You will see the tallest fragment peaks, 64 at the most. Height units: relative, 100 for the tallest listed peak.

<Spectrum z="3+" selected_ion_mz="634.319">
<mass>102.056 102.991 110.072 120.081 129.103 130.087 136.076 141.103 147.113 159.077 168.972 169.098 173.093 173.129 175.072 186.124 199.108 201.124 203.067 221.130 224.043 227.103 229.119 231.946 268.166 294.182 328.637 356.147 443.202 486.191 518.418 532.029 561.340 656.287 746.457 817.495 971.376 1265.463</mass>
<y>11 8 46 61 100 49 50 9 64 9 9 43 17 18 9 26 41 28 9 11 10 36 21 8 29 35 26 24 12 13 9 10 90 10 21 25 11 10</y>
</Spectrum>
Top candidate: PEEYHAEDLAGKPAVFK (0.99)
Formula: C87H129N21O27; Monoisotopic mass: 1899.9367 Da; Explained intensity: 84%; Backbone bonds with an ion: 9 of 16; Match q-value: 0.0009; Source protein: Trigger factor (tig, P80698); Residues: 220-236; Taxon: Bacillus subtilis; Peptide ends: one end was not made by the enzyme
Marked peaks: y1-18 (129.103), y5 (561.340), y1 (147.113), F immonium (120.081), Y immonium (136.076), y1-17 (130.087), H immonium (110.072), internal PA (169.098), a2 (199.108), b2 (227.103), y2 (294.182), internal PAV (268.166), internal DL-28 (201.124), b5^2 (328.637), internal GK (186.124), y8 (817.495), b3 (356.147), internal DL (229.119), y7 (746.457), b8^2 (486.191), b8 (971.376), E immonium (102.056), internal PA-28 (141.103)

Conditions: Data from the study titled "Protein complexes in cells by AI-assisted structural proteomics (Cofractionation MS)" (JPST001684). Organism(s): Bacillus subtilis subsp. subtilis str. 168. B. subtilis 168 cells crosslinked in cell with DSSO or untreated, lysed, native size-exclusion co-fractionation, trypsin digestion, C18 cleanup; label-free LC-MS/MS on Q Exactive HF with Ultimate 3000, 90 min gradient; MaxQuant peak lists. Experimental condition: strain: 168. Proteins were subjected to digestion with trypsin.